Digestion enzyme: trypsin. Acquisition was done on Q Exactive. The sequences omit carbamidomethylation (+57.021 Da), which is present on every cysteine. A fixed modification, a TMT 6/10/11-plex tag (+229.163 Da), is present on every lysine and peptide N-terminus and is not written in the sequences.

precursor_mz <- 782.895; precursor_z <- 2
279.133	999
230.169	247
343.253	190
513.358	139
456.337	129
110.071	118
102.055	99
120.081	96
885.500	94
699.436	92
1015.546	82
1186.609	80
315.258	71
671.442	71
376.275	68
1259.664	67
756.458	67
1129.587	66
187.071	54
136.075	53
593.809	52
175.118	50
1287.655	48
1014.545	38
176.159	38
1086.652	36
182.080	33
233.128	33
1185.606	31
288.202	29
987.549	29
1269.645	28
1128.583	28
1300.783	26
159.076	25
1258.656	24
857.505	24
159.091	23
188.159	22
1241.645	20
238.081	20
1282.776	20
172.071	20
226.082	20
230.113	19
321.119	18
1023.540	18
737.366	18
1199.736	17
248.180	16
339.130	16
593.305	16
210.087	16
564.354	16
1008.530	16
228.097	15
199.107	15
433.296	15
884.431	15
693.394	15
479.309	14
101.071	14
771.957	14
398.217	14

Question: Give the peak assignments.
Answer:
ion	m/z
y1	182.080
y2	279.133
b1	343.253
b2	456.337
b3	513.358
b4	699.436
b5	756.458
b6	885.500
b7	1014.545
b8	1128.583
b9	1185.606
a1	315.258
a4	671.442
a6	857.505
int(GT)	159.076
int(NG)	172.071
int(GE)	187.071
int(TP)	199.107
Imm-E	102.055
Imm-Y	136.075
Imm-W	159.091
whole tag	230.169

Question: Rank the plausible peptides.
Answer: ILGWGEENGTPY
Reliability: very high

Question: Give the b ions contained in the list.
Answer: b1, b2, b3, b4, b5, b6, b7, b8 and b9.

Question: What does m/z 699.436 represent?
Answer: The peak at m/z 699.436 is b4: the first 4 residues (ILGW), charge 1+.